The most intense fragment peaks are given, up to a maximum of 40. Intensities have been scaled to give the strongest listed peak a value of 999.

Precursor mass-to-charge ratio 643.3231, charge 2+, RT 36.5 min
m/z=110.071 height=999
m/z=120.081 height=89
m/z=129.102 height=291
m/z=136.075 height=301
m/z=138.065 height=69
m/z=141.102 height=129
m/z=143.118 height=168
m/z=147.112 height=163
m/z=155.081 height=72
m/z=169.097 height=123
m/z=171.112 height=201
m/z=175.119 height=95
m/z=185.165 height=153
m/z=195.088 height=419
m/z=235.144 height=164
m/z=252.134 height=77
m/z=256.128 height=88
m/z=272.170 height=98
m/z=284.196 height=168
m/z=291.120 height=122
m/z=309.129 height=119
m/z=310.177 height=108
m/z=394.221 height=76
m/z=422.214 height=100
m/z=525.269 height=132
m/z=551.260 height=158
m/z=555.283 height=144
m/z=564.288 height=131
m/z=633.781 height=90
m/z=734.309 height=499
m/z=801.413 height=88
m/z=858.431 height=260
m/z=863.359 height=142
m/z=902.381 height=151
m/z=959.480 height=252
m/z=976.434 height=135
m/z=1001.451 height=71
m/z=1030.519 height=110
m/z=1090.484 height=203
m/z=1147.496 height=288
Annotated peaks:
129.102  y1-H2O
136.075  immonium Y
147.112  y1
256.128  b3
310.177  y2
525.269  y4
555.283  y10-H2O^2+
564.288  y10^2+
801.413  y6
858.431  y7
959.480  y8
1030.519  y9
Possible sequences: {"TGPATGYLSQYK": "99%"}
PTMs: none
Chemical formula: C58H88N14O19
Theoretical neutral mass: 1284.6350 Da
Precursor mass error: -2.6 ppm
Intensity explained: 29%
Precursor neutral mass: 1284.632 Da
Order taken from the database: T1-G2, Y7-L8, S9-Q10

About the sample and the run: organism=Maribacter sp. MAR_2009_72. Recorded for this sample: strain: MAR_2009_72 (DSM 29384); material: cells; medium: HaHa_100V with 0.3 g/L casamino acids; treatment: galactose; dose: 2 g/L; time: harvest at OD600 0.25. Digestion protease: trypsin. MS instrument: Q Exactive HF | fragmentation: HCD.